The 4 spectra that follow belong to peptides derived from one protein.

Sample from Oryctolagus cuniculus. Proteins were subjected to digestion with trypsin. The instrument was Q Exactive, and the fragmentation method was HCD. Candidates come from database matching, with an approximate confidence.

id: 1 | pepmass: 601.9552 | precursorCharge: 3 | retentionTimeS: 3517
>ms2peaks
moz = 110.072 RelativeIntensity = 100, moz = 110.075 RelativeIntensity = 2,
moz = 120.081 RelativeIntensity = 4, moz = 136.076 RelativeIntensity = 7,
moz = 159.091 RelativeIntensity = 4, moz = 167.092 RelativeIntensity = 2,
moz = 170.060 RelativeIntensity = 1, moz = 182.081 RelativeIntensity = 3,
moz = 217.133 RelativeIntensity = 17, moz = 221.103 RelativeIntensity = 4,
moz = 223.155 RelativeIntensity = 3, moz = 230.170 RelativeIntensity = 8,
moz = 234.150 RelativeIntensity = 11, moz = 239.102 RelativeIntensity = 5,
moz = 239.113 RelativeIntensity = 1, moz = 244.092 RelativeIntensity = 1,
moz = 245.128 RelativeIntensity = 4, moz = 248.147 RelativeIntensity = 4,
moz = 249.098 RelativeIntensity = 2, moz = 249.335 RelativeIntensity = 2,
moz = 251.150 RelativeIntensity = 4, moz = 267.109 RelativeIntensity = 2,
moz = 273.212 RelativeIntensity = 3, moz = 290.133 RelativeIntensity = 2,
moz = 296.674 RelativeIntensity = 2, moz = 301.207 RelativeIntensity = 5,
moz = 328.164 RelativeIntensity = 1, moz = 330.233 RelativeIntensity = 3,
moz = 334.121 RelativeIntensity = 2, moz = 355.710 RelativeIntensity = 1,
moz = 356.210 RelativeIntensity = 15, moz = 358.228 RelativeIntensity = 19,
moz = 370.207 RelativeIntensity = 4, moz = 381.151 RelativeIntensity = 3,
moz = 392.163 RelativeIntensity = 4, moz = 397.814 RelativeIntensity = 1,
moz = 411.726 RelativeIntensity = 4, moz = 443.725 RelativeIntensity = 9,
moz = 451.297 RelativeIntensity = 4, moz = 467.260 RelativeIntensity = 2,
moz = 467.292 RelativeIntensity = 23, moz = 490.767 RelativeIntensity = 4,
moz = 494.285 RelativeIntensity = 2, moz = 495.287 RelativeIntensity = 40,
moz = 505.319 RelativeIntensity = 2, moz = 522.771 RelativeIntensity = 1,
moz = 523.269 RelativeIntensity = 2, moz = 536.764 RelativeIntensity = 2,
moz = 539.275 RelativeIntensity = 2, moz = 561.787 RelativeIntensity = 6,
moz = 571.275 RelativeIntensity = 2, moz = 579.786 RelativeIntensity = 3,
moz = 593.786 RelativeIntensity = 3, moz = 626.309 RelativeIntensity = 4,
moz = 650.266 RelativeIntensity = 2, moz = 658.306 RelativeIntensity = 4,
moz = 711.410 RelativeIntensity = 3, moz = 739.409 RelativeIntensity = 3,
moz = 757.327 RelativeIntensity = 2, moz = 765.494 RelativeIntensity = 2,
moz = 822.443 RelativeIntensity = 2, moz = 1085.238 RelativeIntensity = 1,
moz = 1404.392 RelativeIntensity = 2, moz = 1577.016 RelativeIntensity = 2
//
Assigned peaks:
mz,ion
110.072,imm H
120.081,imm F
136.076,imm Y
159.091,imm W
182.081,y(1)
223.155,int HL-CO
230.170,tag ion
239.102,y(2)
239.113,int EH-CO
244.092,int NE
245.128,y(4)²⁺
248.147,b(3)²⁺
249.098,int EH-H2O
251.150,int HL
267.109,int EH
273.212,a(1)
296.674,b(4)²⁺
301.207,b(1)
330.233,a(2)
334.121,int M(ox)W
358.228,b(2)
370.207,b(5)²⁺
381.151,int NEH
392.163,int PFM(ox)
443.725,b(6)²⁺
467.292,a(3)
495.287,b(3)
536.764,b(7)²⁺
593.786,b(8)²⁺
658.306,b(9)²⁺
711.410,a(5)
739.409,b(5)
822.443,b(6)-CH4SO
Likeliest peptide: (tmt)-AGHPFM(ox)WNEHLGY
ID confidence: 98%

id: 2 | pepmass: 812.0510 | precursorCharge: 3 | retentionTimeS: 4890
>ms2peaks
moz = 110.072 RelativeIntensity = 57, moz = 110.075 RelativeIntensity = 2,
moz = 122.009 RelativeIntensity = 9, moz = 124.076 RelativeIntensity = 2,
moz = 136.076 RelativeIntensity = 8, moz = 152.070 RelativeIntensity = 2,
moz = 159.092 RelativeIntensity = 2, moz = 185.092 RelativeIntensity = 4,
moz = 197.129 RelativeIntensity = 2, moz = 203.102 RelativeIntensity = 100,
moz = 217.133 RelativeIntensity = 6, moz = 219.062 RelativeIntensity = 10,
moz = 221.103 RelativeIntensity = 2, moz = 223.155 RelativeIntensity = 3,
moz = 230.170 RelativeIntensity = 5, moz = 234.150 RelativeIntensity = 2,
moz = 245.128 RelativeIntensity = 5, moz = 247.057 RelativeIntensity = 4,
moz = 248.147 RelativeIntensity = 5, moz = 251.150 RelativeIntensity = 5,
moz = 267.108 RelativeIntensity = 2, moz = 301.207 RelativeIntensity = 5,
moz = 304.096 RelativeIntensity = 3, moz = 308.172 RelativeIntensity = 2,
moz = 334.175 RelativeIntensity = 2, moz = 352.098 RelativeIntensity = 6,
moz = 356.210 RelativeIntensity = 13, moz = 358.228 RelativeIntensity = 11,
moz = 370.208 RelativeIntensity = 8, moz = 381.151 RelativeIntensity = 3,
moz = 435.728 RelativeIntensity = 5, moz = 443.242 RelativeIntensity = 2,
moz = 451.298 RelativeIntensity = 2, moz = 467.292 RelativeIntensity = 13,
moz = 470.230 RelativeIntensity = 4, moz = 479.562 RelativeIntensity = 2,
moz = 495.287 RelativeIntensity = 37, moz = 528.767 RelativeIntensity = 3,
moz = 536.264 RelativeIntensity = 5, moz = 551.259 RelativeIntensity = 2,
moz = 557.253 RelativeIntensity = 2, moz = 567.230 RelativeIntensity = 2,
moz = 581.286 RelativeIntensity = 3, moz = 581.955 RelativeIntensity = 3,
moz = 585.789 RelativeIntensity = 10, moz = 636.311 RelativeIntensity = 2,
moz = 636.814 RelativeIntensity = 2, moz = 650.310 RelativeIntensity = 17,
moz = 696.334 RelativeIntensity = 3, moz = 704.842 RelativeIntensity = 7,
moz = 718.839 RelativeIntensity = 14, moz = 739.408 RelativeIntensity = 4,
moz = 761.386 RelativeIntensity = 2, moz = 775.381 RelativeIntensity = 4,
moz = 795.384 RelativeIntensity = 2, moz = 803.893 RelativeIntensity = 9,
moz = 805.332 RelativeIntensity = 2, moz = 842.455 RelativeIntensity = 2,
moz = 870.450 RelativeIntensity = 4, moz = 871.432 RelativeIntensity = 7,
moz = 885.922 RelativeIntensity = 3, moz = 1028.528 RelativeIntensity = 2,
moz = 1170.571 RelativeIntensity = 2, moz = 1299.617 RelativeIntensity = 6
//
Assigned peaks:
mz,ion
110.072,imm H
136.076,imm Y
159.092,imm W
185.092,y(2)-H2O
203.102,y(2)
217.133,int PF-CO
219.062,int C(mmts)P-CO
223.155,int HL-CO
230.170,tag ion
245.128,int PF
247.057,int C(mmts)P
248.147,b(3)²⁺
251.150,int HL
267.108,int EH
301.207,b(1)
308.172,int HLG
334.175,int LGY
352.098,y(3)
358.228,b(2)
370.208,b(5)²⁺
381.151,int NEH
435.728,b(6)²⁺
467.292,a(3)
495.287,b(3)
528.767,b(7)²⁺
567.230,int WNEH
585.789,b(8)²⁺
650.310,b(9)²⁺
718.839,b(10)²⁺
739.408,b(5)
775.381,b(11)²⁺
795.384,b(12)-NH3²⁺
803.893,b(12)²⁺
805.332,int PFMWNE
842.455,a(6)
870.450,b(6)
1170.571,b(8)
1299.617,b(9)
Likeliest peptide: (tmt)-AGHPFMWNEHLGYVLTC(mmts)PS
ID confidence: 99%

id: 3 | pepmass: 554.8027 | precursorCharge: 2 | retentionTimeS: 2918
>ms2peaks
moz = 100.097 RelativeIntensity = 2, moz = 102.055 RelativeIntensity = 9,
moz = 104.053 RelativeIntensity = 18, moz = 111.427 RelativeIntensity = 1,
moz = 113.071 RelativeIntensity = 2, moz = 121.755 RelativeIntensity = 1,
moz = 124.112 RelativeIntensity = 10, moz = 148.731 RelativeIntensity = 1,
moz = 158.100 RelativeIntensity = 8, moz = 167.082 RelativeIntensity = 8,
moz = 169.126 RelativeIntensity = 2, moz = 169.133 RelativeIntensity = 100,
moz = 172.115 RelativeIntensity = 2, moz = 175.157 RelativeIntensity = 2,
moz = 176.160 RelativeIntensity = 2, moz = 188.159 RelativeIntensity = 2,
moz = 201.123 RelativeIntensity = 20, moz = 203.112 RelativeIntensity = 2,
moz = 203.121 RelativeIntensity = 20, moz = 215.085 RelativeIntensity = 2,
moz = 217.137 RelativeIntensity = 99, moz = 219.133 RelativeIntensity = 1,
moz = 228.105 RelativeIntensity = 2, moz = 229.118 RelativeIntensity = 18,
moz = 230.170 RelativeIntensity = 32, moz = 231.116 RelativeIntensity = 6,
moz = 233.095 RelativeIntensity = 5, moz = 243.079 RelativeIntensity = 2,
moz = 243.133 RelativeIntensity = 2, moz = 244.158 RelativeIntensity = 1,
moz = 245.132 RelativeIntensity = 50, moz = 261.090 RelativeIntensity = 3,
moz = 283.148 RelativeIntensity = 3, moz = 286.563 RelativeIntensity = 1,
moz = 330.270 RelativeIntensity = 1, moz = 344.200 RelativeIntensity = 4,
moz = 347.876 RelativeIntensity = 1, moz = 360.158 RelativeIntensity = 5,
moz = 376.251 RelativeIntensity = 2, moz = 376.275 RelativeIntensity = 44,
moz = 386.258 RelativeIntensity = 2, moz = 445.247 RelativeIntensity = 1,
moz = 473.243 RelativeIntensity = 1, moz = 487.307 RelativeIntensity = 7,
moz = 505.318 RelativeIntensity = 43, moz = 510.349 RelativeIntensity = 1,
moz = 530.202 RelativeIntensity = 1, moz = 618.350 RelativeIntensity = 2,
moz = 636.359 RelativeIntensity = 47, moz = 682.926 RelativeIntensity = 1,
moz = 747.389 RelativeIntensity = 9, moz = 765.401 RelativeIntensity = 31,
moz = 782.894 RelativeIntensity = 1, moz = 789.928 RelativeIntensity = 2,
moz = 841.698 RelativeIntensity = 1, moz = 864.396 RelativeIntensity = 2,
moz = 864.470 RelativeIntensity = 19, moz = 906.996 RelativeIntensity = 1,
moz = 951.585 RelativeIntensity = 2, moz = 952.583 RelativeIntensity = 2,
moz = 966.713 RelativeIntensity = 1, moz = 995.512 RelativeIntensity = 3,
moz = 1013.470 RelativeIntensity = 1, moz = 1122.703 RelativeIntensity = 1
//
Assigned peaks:
mz,ion
102.055,imm E
104.053,imm M
201.123,int VE-CO
203.121,int MV-CO
217.137,a(2)
229.118,int VE
230.170,tag ion
231.116,int MV
233.095,int EM-CO
243.079,int EM-H2O
245.132,b(2)
261.090,int EM
344.200,b(3)
360.158,int MVE
376.275,y(1)
445.247,a(4)
473.243,b(4)
487.307,y(2)-H2O
505.318,y(2)
618.350,y(3)-H2O
636.359,y(3)
747.389,y(4)-H2O
765.401,y(4)
864.470,y(5)
995.512,y(6)
Likeliest peptide: LMVEMEK(tmt)
ID confidence: 99%

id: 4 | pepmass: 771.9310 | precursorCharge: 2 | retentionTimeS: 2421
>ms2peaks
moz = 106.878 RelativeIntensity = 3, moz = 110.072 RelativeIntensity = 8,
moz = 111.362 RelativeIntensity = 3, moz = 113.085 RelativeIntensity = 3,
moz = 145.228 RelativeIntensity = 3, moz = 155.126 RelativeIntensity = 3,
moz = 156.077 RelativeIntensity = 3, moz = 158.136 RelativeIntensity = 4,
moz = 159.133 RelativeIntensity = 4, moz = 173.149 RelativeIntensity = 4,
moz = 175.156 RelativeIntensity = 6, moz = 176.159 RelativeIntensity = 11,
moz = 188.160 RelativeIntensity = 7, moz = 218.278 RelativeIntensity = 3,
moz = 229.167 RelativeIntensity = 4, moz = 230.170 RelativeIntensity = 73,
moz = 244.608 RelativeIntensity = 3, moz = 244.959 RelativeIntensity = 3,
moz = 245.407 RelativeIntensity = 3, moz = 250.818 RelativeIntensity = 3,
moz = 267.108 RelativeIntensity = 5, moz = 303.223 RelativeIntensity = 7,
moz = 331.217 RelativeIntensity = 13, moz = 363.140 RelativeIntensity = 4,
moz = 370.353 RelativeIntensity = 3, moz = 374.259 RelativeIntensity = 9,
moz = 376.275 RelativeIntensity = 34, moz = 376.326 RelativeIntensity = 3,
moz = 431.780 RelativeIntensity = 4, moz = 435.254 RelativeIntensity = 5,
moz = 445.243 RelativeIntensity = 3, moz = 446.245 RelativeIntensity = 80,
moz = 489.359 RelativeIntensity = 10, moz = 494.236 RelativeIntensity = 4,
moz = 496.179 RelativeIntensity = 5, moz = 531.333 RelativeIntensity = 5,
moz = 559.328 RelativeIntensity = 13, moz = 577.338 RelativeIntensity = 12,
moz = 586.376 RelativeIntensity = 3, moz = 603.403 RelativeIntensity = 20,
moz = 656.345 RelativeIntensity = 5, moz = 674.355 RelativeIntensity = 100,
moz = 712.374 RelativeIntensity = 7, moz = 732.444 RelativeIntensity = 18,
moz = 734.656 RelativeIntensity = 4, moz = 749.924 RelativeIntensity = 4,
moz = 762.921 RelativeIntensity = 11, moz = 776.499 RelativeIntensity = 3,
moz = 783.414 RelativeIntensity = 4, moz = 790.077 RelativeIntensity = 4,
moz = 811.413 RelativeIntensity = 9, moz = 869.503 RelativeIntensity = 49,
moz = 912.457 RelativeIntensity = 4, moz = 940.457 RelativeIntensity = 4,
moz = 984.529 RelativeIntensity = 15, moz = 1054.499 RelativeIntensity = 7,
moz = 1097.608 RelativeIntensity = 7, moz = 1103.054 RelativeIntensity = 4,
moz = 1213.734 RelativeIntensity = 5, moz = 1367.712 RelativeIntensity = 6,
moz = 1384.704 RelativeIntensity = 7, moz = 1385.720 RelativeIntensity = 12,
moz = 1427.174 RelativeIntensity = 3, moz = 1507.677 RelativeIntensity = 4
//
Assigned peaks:
mz,ion
110.072,imm H
230.170,tag ion
267.108,int HE
303.223,a(1)
331.217,b(1)
376.275,y(1)
435.254,y(5)²⁺
446.245,b(2)
489.359,y(2)
494.236,int HENL
496.179,int N(deam)HEN
531.333,a(3)
559.328,b(3)
586.376,y(3)-NH3
603.403,y(3)
656.345,b(4)-H2O
674.355,b(4)
732.444,y(4)
762.921,p-H2O²⁺
783.414,a(5)
811.413,b(5)
869.503,y(5)
912.457,a(6)
940.457,b(6)
984.529,y(6)
1054.499,b(7)
1097.608,y(7)
Likeliest peptide: (tmt)-TDLN(deam)HENLK(tmt)
ID confidence: 99%

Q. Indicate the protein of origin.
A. Creatine kinase M-type (CKM, P00563).

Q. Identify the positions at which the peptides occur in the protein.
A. TDLNHENLK (108-116), AGHPFMWNEHLGY (267-279), AGHPFMWNEHLGYVLTCPS (267-285), LMVEMEK (359-365).

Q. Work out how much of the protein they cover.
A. Coverage: 35 of 381 residues, 9%.